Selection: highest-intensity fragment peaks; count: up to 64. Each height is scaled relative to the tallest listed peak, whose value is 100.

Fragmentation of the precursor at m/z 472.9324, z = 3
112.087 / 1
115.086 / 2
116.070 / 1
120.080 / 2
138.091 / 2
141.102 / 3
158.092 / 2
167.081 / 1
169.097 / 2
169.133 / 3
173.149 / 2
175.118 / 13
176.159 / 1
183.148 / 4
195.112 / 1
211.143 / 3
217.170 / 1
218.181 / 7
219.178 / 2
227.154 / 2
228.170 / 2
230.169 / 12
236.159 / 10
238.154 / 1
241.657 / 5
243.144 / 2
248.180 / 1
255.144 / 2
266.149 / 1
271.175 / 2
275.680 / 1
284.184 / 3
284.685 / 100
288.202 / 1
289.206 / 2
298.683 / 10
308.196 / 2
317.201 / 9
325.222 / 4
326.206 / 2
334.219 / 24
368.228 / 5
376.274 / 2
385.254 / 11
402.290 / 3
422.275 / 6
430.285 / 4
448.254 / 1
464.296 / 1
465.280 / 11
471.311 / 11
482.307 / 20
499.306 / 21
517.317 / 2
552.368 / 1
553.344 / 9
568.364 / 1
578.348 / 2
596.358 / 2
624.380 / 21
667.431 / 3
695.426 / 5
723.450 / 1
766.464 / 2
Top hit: [TMT6plex]-SLS[Phospho]PVAAPPLR, 99%
Mods: a TMT 6/10/11-plex tag on the N-terminus and phosphorylation on S3
Elemental formula: C58[13C]4H107N15[15N]O19P
Calculated monoisotopic mass: 1415.7741 Da
Mass error: +0.9 ppm
Intensity explained: 42%
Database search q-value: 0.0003
Source protein: Putative RNA-binding protein 15B (RBM15B, Q8NDT2)
Location: 265-275
Protein's organism: Homo sapiens
Precursor neutral mass: 1415.775 Da
Fragment matches: immonium R-NH3 at 112.087 | y1-NH3 at 158.092 | y1 at 175.118 | cleaved tag at 230.169 | y4^2 at 241.657 | internal-APP at 266.149 | y2-NH3 at 271.175 | y2 at 288.202 | a1 at 289.206 | internal-PPL at 308.196 | b1 at 317.201 | y3-NH3 at 368.228 | y3 at 385.254 | a2 at 402.290 | b2 at 430.285 | y4-H2O at 464.296 | y4-NH3 at 465.280 | y4 at 482.307 | b3-H3PO4 at 499.306 | y5 at 553.344 | b4-H3PO4 at 596.358 | y6 at 624.380 | b5-H3PO4 at 695.426 | y7 at 723.450 | b6-H3PO4 at 766.464

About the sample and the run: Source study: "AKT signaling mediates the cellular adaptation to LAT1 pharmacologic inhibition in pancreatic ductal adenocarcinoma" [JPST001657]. The biological material was derived from Homo sapiens. The enzyme used for digestion was trypsin. Data were collected on Q Exactive.